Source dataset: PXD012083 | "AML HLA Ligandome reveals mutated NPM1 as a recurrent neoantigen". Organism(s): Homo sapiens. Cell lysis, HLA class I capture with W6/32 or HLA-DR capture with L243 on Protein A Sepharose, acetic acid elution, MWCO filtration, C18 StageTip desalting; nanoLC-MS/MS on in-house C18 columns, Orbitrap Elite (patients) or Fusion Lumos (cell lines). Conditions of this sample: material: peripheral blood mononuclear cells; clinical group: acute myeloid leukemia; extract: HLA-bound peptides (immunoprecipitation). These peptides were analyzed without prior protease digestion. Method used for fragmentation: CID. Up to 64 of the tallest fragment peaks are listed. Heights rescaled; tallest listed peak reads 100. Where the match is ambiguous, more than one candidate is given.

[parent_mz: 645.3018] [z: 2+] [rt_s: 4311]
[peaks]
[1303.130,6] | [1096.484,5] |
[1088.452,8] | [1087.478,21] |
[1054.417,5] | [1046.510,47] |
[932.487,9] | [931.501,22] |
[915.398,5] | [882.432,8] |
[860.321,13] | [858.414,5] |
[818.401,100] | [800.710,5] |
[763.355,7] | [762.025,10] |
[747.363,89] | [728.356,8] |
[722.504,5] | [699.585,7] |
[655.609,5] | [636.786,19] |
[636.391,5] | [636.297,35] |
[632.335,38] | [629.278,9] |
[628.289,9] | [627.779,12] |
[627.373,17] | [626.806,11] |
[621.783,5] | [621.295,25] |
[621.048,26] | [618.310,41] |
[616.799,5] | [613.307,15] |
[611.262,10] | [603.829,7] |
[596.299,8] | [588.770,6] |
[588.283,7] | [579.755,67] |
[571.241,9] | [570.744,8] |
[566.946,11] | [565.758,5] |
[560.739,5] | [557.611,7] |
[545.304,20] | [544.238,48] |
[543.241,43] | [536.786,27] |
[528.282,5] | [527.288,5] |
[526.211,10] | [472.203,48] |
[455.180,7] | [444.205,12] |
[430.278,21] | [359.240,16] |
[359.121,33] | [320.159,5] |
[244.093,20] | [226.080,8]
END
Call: NEDLADSDARAL (99%)
Formula: C51H84N16O23; Theoretical neutral mass: 1288.5895 Da; Precursor error: -0.4 ppm; Intensity explained: 63%; Organism: Homo sapiens; Observed mass: 1288.589 Da; Order not shown by the fragments: none
What each peak is: 359.240 [y3 +RAL], 430.278 [y4 +A], 545.304 [y5 +D], 632.335 [y6 +S], 747.363 [y7 +D], 818.401 [y8 +A], 1046.510 [y10 +DL], 588.283 [y11²⁺ +E], 244.093 [b2 +NE], 359.121 [b3 +D], 472.203 [b4 +L], 543.241 [b5 +A], 860.321 [b8 +DSD], 544.238 [b10²⁺ +AR], 579.755 [b11²⁺ +A], 527.288 [y5-H2O], 528.282 [y5-NH3], 226.080 [b2-H2O], 455.180 [b4-NH3], 526.211 [b5-NH3], 570.744 [b11-H2O²⁺], 571.241 [b11-NH3²⁺], 636.297 [p-H2O²⁺], 636.786 [p-NH3²⁺]